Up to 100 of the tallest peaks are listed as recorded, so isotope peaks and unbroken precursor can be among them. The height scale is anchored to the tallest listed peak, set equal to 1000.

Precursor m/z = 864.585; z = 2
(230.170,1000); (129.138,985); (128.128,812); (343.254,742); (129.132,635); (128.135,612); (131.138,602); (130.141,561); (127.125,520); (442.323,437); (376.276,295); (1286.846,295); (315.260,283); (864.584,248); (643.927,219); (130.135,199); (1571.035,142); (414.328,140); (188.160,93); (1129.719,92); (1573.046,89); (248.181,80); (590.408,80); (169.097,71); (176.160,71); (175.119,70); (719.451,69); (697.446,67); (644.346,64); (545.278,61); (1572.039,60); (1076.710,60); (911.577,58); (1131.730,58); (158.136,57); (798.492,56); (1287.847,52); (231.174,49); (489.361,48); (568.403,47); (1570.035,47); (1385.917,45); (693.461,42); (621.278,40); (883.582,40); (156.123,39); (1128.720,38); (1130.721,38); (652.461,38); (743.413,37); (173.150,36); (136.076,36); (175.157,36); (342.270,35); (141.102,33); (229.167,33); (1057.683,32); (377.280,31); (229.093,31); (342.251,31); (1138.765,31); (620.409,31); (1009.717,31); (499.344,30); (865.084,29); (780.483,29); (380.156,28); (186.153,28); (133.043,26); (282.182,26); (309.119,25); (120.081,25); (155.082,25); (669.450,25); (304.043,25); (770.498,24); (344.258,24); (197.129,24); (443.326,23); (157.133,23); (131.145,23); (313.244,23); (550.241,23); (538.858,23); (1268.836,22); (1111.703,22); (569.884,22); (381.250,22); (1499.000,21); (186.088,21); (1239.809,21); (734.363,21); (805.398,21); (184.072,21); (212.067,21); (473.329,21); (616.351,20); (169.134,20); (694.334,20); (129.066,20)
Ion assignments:
mz,ion
127.125,reporter ion
128.128,reporter ion
128.135,reporter ion
129.132,reporter ion
129.138,reporter ion
130.135,reporter ion
130.141,reporter ion
131.138,reporter ion
131.145,reporter ion
169.134,internal VP-CO
197.129,internal VP
230.170,cleaved tag
231.174,cleaved tag 13C
315.260,a1
343.254,b1
344.258,b1 13C
376.276,y1
377.280,y1 13C
414.328,a2
442.323,b2
443.326,b2 13C
489.361,y2
538.858,y5++
568.403,internal PLK(tmt)
569.884,b6++
590.408,y3
620.409,b7++
643.927,y7++
652.461,b4
693.461,y8++
697.446,internal PLK(tmt)E
719.451,y4
798.492,internal PLK(tmt)ET
864.584,precursor++
865.084,precursor++ 13C
911.577,internal PLK(tmt)ETI
1009.717,b5
1076.710,y5
1138.765,b6
1239.809,b7
1268.836,y7-H2O
1286.846,y7
1287.847,y7 13C
1385.917,y8
Call: (tmt)-LVPLK(tmt)ETIK(tmt)
Confidence in the match: very strong
Matched intensity: 81% | Cleavages seen: 7 of 8 | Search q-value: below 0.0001 | Protein match: ATP synthase F(1) complex catalytic subunit beta, mitochondrial (Atp5f1b, P56480) | Location: 481-489 | Protein's organism: Mus musculus

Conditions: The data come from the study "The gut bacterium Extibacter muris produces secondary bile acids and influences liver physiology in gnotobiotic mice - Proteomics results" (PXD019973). Biological source: Mus musculus. Mice were colonized from birth with the minimal microbiota Oligo-MM with or without Extibacter muris and fed a low-fat or high-fat diet for eight weeks. Liver proteomes were measured by TMT-labelled untargeted proteomics to assess the effect of E. muris colonization. Sample details: material: liver. Enzyme used for proteolysis: trypsin. Data acquired on Q Exactive HF.